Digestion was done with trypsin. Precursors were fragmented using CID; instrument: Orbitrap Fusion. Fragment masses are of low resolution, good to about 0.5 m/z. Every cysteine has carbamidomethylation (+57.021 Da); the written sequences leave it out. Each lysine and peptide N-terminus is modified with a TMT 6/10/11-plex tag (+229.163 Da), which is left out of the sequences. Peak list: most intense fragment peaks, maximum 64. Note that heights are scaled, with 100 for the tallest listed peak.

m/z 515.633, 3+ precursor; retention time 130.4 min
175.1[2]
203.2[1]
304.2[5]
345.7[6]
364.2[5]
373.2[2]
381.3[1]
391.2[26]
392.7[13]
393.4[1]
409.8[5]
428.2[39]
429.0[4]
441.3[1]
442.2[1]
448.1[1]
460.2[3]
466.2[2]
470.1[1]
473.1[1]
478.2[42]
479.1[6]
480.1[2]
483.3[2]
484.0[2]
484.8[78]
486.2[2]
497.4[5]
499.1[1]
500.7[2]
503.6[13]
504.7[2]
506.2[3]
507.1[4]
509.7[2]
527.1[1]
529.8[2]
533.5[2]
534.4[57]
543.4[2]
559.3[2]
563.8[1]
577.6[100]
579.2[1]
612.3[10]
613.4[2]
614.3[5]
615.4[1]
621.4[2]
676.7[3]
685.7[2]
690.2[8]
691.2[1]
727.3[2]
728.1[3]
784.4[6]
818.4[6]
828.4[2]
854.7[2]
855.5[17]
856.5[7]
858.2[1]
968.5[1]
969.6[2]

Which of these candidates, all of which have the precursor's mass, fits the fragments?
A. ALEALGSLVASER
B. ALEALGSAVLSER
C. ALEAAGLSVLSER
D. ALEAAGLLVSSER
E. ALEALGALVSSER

Choice E (ALEALGALVSSER). b and y ions matched in the spectrum: 11 for A, 12 for B, 11 for C, 13 for D and 17 for E.

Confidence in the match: 99%
Marked peaks: 175.1: y1, 304.2: y2, 345.7: y6²⁺, 391.2: y3, 392.7: b6²⁺, 409.8: y8²⁺, 428.2: b7²⁺, 460.2: y4-H2O, 466.2: y9²⁺, 478.2: y4, 479.1: y4 isotope, 484.8: b8²⁺, 509.7: precursor-H2O³⁺, 534.4: b9²⁺, 577.6: b10²⁺, 612.3: b11-H2O²⁺, 614.3: b4, 615.4: b4 isotope, 621.4: b11²⁺, 690.2: y6, 691.2: y6 isotope, 727.3: b5, 784.4: b6, 818.4: y8, 855.5: b7, 856.5: b7 isotope